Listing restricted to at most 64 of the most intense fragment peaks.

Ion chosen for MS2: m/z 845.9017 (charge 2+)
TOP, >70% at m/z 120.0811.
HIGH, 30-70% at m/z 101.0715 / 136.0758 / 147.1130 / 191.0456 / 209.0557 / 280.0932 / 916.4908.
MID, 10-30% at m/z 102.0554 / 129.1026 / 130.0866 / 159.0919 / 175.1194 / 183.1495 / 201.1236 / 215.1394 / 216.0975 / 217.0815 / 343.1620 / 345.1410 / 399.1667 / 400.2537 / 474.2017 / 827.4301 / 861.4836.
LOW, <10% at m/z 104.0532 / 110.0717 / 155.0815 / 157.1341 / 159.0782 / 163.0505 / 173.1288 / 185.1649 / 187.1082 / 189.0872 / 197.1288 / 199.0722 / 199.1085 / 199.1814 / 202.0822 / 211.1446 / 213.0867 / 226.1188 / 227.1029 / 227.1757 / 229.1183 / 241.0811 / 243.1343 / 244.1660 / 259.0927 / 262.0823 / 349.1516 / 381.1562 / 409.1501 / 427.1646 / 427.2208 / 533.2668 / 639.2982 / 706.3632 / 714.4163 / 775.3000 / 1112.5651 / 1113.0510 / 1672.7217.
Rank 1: EGAFSNFPISEETIK + a sodium ion in place of a proton (+21.982 Da) (site open), 40%
Observed mass: 1689.789 Da
Fragment assignments: 120.0811 immonium F, 280.0932 b_3, 209.0557 b_2, 916.4908 y_8, 191.0456 b_2-18, 147.1130 y_1, 129.1026 y_1-18, 130.0866 y_1-17, 399.1667 a_4, 102.0554 immonium E, 775.3000 b_7, 262.0823 b_3-18, 409.1501 b_4-18, 427.1646 b_4, 427.2208 internal PISE, 706.3632 y_6, 349.1516 internal FSN

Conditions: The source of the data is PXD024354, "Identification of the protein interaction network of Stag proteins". The biological material was derived from Homo sapiens. Recorded for this sample: strain: HCT116 RAD21-mAID-mClover OsTIR1; material: chromatin-bound protein immunoprecipitate. Protease used: trypsin. Mass spectrometer used: Q Exactive. These are deconvoluted peaks, so an ion of higher charge, the precursor included, can appear at its 1+ m/z.